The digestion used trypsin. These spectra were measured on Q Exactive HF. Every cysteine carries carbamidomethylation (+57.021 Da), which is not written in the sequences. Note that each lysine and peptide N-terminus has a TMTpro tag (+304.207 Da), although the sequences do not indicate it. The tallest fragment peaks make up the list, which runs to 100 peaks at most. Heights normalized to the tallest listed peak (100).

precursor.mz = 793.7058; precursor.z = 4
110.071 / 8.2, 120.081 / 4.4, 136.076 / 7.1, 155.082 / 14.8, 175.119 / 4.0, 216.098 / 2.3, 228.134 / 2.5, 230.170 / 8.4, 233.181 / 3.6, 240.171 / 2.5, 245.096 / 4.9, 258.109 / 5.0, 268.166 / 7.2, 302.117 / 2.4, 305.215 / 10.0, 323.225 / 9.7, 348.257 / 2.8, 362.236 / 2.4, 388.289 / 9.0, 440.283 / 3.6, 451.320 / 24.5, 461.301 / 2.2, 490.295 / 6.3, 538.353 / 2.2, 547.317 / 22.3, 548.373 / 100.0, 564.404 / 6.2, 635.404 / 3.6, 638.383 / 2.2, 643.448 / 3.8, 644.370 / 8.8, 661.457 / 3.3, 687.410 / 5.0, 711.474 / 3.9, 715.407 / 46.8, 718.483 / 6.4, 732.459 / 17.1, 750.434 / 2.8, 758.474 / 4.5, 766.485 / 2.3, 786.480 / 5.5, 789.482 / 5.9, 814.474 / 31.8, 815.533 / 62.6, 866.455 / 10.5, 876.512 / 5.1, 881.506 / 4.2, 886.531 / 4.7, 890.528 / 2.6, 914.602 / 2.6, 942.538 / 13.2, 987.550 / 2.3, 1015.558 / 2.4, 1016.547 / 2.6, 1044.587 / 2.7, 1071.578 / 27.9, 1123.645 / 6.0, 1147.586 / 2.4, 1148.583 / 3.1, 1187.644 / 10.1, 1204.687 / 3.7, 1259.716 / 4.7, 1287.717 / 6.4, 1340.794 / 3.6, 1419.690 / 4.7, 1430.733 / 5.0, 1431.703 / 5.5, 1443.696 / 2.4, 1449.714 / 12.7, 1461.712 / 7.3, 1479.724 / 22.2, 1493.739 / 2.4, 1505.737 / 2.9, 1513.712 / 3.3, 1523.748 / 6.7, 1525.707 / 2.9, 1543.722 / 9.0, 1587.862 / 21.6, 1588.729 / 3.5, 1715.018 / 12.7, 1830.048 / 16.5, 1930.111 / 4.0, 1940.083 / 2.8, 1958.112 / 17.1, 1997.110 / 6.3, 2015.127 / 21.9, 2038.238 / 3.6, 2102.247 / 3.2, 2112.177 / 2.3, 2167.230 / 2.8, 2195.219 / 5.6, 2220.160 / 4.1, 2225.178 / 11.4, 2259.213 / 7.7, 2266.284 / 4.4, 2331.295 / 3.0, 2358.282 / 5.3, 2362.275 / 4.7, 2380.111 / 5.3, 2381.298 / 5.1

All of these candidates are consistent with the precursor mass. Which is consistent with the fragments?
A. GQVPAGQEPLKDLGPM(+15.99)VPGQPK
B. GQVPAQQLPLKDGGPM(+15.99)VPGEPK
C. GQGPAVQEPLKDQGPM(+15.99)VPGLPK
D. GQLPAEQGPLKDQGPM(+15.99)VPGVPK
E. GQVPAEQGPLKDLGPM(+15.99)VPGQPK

Option C: GQGPAVQEPLKDQGPM(+15.99)VPGLPK. Matched b and y ion counts: 7 for A, 4 for B, 14 for C, 5 for D and 5 for E.

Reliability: firm
Annotated peaks:
- y1+, 451.320
- y2+, 548.373
- y3+, 661.457
- y4+, 718.483
- y5+, 815.533
- y6+, 914.602
- b1+, 362.236
- b2+, 490.295
- b3+, 547.317
- b4+, 644.370
- b5+, 715.407
- b6+, 814.474
- b7+, 942.538
- b8+, 1071.578
- y3-H2O+, 643.448
- b13-NH3+, 1940.083
- b14-NH3+, 1997.110
- a5+, 687.410
- a6+, 786.480
- int. GP, 155.082
- int. VQ, 228.134
- int. PM(+15.99), 245.096
- int. QE, 258.109
- int. PAV, 268.166
- int. GPM(+15.99), 302.117
- int. PLKD, 758.474
- int. LKDQ, 789.482
- int. PLKDQ, 886.531
- tag ion, 305.215